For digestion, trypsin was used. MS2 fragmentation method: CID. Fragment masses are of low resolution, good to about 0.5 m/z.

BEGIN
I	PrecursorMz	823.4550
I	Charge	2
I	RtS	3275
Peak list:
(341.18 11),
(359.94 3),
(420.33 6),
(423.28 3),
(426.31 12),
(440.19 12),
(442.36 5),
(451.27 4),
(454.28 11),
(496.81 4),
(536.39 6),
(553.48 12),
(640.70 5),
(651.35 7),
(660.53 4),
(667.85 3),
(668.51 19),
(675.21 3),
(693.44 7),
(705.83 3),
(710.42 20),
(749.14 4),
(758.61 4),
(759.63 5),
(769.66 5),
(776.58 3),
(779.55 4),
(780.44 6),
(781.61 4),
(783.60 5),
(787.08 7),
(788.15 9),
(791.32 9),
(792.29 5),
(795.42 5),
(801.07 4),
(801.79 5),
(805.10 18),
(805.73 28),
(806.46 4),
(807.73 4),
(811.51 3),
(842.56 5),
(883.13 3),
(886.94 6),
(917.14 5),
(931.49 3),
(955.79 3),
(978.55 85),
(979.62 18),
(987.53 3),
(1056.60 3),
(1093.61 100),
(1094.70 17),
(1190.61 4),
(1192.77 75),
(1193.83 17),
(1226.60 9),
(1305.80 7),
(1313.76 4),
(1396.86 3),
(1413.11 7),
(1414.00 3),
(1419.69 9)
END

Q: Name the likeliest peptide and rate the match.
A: {"IINIVDPTSSSVSVSK": "high"}

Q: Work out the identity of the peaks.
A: y4 at 420.33, y7 at 693.44, y8 at 780.44, y10 at 978.55, y11 at 1093.61, y12 at 1192.77, y13 at 1305.80, y14 at 1419.69, y14^2 at 710.42, b3 at 341.18, b4 at 454.28, b5 at 553.48, b6 at 668.51, b12 at 1226.60, b13 at 1313.76, b5-17 at 536.39, b6-17 at 651.35, a4 at 426.31, y10 13C at 979.62, y11 13C at 1094.70, y12 13C at 1193.83

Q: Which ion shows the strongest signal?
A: m/z 1093.61 is identified as y11, representing the last 11 residues (DPTSSSVSVSK), charge 1+.